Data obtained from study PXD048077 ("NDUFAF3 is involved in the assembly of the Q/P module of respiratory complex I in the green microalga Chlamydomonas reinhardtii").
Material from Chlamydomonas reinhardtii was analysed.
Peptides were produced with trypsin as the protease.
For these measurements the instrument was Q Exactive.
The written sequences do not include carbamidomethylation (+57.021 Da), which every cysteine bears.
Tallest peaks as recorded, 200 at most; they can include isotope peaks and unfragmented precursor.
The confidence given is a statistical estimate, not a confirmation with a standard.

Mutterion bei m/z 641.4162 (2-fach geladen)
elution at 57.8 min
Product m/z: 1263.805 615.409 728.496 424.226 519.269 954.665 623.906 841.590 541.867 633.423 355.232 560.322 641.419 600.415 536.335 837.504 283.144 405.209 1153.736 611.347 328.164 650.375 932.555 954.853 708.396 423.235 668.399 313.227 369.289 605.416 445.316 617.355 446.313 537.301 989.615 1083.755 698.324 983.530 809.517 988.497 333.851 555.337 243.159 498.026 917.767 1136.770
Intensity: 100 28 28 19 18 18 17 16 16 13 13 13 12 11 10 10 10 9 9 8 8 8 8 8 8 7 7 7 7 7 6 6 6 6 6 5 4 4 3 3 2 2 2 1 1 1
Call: QAQLLLGIIGKK - high
Chemical formula: C59H108N16O15 | Calculated monoisotopic mass: 1280.8180 Da | Precursor mass error: -0.1 ppm | Share of listed intensity explained: 38% | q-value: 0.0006 | From protein: Mitochondrial NADH:ubiquinone oxidoreductase 23 kDa subunit (CHLRE_14g617826v5, Q6QAY4) | Order not fixed by the main ion series: Q1-A2, G7-I8, I9-K12
Peak identities: b3+ (328.164); internal-QLL (355.232); b4-H2O+ (423.235); b4-NH3+ (424.226); y4+ (445.316); b5-NH3+ (537.301); y10++ (541.867); y6+ (615.409); b6-NH3+ (650.375); y7+ (728.496); a8+ (809.517); b8+ (837.504); y8+ (841.590); y9+ (954.665); b10-H2O+ (989.615)